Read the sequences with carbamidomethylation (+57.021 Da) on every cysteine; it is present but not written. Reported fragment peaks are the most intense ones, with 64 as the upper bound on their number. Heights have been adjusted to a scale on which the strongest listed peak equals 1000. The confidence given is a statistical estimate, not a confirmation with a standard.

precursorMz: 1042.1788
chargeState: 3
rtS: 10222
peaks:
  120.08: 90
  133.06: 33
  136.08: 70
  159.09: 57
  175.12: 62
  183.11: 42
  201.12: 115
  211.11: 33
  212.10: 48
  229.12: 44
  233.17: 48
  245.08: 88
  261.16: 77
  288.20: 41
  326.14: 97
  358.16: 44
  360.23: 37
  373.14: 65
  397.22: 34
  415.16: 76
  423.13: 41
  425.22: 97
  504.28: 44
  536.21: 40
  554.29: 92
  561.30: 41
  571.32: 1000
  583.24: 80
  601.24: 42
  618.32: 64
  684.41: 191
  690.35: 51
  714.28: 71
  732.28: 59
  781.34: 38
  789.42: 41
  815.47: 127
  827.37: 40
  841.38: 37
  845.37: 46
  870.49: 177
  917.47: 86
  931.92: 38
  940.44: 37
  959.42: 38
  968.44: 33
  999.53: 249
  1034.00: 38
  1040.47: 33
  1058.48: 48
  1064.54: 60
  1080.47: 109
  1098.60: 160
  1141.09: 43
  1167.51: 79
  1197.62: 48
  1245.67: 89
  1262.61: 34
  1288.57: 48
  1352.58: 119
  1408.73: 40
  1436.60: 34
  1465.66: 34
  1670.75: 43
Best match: EVDEQMLNVQNKNSSYFVEWIPNNVK
Estimated confidence: 65%
Other candidates: EVDEQMINVQNKNSSYFVEWIPNNVK 20%
Fragment matches (best match):
120.08 imm F
136.08 imm Y
159.09 imm W
201.12 a2
211.11 b2-H2O
212.10 int PN
229.12 b2
245.08 int DE
360.23 y3
373.14 int DEQ
397.22 int WIP
425.22 int PNNV
554.29 y5-NH3
571.32 y5
583.24 b5-H2O
601.24 b5
684.41 y6
714.28 b6-H2O
732.28 b6
827.37 b7-H2O
845.37 b7
870.49 y7
931.92 b16-NH3^2
940.44 b16^2
959.42 b8
999.53 y8
1034.00 y17^2
1040.47 b9-H2O
1058.48 b9
1098.60 y9
1245.67 y10
1262.61 y21^2
1408.73 y11

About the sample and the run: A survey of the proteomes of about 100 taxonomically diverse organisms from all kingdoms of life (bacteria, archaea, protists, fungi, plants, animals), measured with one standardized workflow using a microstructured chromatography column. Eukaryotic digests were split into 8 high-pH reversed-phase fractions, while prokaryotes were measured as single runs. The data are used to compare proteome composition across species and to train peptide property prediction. The sample: organism: Gallus gallus; fraction: high-pH fraction 7. Proteins were cut into peptides with trypsin. Instrument: Q Exactive (fragmentation by HCD).